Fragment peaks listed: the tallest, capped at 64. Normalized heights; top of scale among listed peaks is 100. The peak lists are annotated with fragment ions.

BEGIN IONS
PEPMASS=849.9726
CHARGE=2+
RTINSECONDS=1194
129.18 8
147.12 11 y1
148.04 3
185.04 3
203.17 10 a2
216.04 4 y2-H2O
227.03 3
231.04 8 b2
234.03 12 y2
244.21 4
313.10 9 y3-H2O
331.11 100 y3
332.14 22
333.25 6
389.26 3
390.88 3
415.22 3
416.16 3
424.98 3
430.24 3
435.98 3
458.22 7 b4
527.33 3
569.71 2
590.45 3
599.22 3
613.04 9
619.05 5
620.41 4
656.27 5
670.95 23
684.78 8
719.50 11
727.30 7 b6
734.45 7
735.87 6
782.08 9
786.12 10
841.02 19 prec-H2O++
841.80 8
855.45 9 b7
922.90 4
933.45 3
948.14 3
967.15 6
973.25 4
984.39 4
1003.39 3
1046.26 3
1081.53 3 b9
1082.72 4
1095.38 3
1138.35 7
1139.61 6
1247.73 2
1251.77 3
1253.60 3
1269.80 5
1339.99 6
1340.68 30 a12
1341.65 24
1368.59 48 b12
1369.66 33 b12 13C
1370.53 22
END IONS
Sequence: TELNLRKPETSVPSK
Estimated probability: 0.99
Competing matches: -
PTMs: none
Chemical formula: C73H127N21O25
Theoretical neutral mass: 1697.9312 Da
Error: -0.3 ppm
Bonds covered: 8 of 14
Order not shown by the fragments: T1-E2, L3-N4, L5-R6, P8-E9, T10-V12

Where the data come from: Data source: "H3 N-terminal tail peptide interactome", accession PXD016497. Biological source: Xenopus laevis. Proteins were subjected to digestion with trypsin. The peptide ions were fragmented by HCD; the mass spectrometer was Orbitrap Fusion. Fragment m/z values are accurate only to about 0.5.